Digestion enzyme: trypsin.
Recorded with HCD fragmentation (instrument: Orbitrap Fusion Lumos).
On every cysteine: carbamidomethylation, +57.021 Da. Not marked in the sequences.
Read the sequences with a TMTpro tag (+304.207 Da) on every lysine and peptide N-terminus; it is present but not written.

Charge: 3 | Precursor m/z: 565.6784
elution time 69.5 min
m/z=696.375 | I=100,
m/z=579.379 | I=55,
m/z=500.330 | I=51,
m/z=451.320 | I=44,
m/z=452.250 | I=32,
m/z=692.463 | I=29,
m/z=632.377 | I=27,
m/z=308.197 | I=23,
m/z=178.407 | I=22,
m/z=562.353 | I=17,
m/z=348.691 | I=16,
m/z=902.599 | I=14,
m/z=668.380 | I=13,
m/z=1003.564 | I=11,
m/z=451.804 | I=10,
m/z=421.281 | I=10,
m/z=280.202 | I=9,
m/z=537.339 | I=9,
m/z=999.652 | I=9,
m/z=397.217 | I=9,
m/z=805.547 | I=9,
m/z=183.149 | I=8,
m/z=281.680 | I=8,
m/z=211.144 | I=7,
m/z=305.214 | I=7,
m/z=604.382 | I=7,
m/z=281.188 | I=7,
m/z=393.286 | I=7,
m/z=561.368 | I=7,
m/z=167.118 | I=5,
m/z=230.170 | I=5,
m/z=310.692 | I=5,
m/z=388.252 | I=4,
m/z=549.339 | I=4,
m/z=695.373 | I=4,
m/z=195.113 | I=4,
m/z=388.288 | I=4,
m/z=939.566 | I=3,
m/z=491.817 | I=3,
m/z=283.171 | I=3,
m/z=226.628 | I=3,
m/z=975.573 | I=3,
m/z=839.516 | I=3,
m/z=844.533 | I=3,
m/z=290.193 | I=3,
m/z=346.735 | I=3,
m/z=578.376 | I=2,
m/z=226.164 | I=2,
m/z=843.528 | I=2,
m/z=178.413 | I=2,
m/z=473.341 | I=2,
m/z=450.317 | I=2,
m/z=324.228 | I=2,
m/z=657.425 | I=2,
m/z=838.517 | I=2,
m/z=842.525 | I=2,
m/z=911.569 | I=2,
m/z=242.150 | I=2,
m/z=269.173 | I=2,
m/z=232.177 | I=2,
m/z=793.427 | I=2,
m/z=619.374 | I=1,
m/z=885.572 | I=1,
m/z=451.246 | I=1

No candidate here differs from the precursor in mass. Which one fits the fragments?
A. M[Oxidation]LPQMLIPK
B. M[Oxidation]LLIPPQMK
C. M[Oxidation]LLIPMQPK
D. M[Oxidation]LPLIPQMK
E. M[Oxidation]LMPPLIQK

Answer: E

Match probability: 95%
Next best: MLM[Oxidation]PPLIQK (5%)
Annotated peaks for the first candidate:
* 167.118 = int(PP-CO)
* 183.149 = int(PL-CO)
* 195.113 = int(PP)
* 211.144 = int(PL)
* 226.164 = y1++
* 242.150 = int(IQ)
* 281.680 = y2-NH3++
* 290.193 = y2++
* 305.214 = whole tag
* 308.197 = int(PPL)
* 324.228 = int(PLI)
* 346.735 = y3++
* 421.281 = int(PPLI)
* 451.320 = y1
* 451.804 = y5++
* 452.250 = b1
* 491.817 = y6-NH3++
* 500.330 = y6++
* 537.339 = a2
* 549.339 = int(PPLIQ)
* 561.368 = y2-H2O
* 562.353 = y2-NH3
* 579.379 = y2
* 632.377 = b3-CH4SO
* 668.380 = a3
* 692.463 = y3
* 696.375 = b3
* 793.427 = b4
* 805.547 = y4
* 885.572 = y5-NH3
* 902.599 = y5
* 939.566 = b6-CH4SO
* 975.573 = a6
* 999.652 = y6
* 1003.564 = b6